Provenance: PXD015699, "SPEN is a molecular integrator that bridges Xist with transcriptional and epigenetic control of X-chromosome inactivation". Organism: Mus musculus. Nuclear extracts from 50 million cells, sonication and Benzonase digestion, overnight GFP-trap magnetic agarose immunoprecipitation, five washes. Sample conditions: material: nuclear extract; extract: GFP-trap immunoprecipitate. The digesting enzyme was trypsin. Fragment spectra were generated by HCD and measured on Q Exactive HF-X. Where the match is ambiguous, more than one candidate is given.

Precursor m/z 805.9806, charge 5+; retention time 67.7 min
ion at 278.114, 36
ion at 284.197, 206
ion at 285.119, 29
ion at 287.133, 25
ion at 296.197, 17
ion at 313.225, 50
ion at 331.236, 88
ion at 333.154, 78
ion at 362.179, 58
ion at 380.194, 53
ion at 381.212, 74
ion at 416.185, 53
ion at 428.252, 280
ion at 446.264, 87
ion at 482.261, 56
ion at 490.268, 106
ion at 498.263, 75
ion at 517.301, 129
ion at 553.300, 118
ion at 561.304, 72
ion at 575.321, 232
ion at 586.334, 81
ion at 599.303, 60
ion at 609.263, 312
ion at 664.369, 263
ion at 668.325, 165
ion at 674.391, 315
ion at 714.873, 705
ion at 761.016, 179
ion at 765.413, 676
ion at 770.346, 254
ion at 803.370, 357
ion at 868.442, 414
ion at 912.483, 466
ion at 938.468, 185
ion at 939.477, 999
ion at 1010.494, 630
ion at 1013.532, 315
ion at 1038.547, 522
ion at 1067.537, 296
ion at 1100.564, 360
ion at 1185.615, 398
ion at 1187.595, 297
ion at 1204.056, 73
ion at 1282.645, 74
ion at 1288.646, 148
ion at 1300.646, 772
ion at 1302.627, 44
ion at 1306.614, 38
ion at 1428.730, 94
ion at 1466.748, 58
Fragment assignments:
- y3, 331.24
- FGQ internal, 333.15
- b3-18, 362.18
- b3, 380.19
- y4-18, 428.25
- y4, 446.26
- y9-18(2+), 498.26
- y5, 517.30
- b5, 609.26
- y6, 664.37
- y7, 765.41
- y8, 912.48
- y9, 1013.53
- y21(2+), 1067.54
- y10, 1100.56
- y11, 1187.60
- y12, 1288.65
Rank 1: HLENDPSFQAHDTSGQKNGSGVVFGQTSSTFTFADLAK (high, 90%)
Molecular formula: C175H261N49O61; Calculated mass: 4024.8828 Da; Precursor mass error: -4.0 ppm; Share of listed intensity explained: 35%; Bonds covered: 13 of 37; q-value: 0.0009; Source protein: E3 SUMO-protein ligase RanBP2 (Ranbp2, Q9ERU9); Residues: 1752-1789; Neutral mass: 4024.867 Da
Another precursor seems to contribute: ALKDFVASIDATYAK, charge 2, m/z 806.93; its peaks: b3 313.23, y3 381.21, y4 482.26, y5 553.30, b5 575.32, y6 668.33, b6 674.39, y8 868.44, y9 939.48, y10 1038.55, y11 1185.62, y12 1300.65, y13 1428.73, b14 1466.75